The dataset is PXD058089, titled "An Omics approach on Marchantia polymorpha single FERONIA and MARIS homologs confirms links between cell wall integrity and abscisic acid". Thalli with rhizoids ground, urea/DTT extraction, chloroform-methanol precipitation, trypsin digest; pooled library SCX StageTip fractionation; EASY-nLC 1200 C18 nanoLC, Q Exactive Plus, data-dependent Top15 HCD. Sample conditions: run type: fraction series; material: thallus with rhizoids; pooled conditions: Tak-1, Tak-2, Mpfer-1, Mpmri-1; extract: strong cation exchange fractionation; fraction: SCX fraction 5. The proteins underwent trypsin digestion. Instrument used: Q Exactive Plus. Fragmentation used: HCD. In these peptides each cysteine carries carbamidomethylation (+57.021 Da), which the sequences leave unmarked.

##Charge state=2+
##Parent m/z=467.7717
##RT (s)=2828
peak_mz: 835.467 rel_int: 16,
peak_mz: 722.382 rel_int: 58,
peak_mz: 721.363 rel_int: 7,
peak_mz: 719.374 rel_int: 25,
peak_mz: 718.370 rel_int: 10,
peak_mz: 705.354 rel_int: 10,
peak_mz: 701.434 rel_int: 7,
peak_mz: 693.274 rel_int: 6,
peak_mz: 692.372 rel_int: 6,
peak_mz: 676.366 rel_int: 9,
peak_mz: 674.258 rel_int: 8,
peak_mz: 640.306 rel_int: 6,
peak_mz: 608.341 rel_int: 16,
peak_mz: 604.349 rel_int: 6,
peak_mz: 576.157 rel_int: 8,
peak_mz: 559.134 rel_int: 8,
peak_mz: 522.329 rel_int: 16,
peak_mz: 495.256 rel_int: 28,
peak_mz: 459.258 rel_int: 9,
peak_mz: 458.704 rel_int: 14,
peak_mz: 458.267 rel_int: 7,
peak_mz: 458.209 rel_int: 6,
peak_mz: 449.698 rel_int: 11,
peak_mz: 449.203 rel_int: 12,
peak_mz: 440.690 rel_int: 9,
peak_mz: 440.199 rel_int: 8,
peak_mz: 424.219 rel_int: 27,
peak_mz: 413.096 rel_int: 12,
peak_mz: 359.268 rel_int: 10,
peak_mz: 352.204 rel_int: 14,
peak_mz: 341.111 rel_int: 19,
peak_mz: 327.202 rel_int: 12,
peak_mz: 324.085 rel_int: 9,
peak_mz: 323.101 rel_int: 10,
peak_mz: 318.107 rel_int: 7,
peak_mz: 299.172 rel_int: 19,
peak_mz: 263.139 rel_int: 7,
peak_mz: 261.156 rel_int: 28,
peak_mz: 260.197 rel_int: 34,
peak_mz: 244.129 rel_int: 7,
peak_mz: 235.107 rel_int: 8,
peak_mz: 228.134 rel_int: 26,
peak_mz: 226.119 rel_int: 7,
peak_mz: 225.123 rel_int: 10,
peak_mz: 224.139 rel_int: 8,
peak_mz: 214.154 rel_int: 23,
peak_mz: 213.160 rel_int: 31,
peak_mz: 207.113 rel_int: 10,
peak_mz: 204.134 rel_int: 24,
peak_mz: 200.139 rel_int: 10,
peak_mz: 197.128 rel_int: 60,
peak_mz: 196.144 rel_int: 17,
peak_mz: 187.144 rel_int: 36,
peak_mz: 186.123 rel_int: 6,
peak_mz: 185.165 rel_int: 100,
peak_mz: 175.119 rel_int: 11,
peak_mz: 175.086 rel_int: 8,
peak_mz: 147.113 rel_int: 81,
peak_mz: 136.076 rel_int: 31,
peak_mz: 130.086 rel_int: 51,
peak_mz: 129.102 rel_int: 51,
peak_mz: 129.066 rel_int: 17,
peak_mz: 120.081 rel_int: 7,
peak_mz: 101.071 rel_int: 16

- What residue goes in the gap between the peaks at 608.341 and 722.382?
  The distance between the peaks is 114.041, which fits the residue mass of asparagine (N), 114.043.

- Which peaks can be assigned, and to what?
  147.113 [y1 +K], 261.156 [y2 +N], 424.219 [y3 +Y], 495.256 [y4 +A], 608.341 [y5 +L], 722.382 [y6 +N], 835.467 [y7 +L], 213.160 [b2 +VL], 327.202 [b3 +N], 129.102 [y1-H2O], 130.086 [y1-NH3], 244.129 [y2-NH3], 705.354 [y6-NH3], 185.165 [a2], 459.258 [prec-NH3 2+], 200.139 [int LN-CO], 207.113 [int AY-CO], 228.134 [int LN], 235.107 [int AY], 299.172 [int NLA], 136.076 [imm. Y]

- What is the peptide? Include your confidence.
  1. VLNLAYNK (prob. 99%)

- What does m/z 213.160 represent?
  The peak at m/z 213.160 is b2: the first 2 residues (VL), charge 1+.

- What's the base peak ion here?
  The annotation at m/z 185.165 is a2, which stands for the first 2 residues (VL), charge 1+, minus CO.